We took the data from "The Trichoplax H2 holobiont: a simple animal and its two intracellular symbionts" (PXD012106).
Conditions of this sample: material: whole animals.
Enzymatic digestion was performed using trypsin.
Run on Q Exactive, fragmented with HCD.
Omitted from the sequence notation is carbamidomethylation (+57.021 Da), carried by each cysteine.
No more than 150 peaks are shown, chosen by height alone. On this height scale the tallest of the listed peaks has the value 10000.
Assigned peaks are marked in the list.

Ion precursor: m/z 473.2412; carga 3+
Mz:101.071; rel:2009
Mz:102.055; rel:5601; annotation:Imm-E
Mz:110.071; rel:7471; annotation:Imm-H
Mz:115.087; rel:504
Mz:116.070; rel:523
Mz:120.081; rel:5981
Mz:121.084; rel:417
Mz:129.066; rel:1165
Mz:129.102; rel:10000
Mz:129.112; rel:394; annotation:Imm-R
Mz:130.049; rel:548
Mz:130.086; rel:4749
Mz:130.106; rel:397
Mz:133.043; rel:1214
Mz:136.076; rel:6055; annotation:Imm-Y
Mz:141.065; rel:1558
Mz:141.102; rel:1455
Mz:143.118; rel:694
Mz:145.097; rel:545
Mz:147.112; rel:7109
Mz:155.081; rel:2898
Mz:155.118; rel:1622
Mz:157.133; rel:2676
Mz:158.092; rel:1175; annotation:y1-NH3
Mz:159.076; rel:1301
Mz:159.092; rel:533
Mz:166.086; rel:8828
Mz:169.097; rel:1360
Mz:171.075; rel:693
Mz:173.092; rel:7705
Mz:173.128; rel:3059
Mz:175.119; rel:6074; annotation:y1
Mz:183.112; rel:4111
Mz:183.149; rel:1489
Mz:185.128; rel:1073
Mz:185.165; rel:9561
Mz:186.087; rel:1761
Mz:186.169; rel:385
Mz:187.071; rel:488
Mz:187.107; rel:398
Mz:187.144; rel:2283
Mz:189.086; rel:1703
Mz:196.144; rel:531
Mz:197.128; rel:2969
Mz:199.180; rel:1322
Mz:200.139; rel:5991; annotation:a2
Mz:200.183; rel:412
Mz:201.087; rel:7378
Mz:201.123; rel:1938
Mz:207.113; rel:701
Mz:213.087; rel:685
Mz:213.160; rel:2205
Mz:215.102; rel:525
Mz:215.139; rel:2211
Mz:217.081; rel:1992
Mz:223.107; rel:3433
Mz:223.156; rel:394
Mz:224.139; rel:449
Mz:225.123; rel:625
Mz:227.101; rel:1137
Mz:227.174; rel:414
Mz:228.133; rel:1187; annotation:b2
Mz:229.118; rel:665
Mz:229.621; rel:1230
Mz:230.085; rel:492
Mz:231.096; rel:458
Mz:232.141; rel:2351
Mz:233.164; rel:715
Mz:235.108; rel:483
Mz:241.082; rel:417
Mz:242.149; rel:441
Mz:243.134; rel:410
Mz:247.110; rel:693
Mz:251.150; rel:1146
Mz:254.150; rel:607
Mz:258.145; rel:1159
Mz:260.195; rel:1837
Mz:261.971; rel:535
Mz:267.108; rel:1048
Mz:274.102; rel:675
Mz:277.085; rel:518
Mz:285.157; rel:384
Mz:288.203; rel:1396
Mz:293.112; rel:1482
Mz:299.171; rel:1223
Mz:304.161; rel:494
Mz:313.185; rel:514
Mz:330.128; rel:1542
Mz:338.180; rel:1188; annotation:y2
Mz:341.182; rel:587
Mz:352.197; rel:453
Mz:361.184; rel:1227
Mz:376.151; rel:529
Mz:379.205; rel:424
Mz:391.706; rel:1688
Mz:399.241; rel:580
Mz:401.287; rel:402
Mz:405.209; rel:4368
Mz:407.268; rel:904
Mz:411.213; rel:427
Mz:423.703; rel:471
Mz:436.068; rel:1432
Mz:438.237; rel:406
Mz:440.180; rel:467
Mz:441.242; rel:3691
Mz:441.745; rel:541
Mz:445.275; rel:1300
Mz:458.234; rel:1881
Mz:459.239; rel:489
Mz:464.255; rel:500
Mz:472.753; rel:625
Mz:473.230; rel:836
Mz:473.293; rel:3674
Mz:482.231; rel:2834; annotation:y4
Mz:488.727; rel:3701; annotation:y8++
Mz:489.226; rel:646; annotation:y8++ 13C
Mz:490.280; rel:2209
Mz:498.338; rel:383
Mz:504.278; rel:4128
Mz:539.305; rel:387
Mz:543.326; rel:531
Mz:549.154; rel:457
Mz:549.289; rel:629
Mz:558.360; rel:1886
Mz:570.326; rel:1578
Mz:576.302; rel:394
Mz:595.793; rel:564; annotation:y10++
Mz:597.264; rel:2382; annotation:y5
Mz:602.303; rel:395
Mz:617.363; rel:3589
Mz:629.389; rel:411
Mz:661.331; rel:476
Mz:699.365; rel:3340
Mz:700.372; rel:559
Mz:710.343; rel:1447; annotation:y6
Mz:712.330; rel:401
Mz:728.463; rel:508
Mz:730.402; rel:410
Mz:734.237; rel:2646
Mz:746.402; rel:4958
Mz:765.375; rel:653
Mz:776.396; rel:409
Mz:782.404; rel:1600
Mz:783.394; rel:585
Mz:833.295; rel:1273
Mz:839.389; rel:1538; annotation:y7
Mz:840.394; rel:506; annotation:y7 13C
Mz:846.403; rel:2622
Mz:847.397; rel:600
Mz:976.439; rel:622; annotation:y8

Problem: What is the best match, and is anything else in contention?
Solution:
1. NLTLHELDGSYR (confidence 99%)

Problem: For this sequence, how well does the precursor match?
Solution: The theoretical m/z is 473.2405, which gives an error of +1.4 ppm.

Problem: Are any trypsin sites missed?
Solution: No missed cleavages.

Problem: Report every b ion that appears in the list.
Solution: b2.

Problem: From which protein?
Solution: Transporter (TRIADDRAFT_37600, B3RVU2, Trichoplax adhaerens), residues 566 to 577.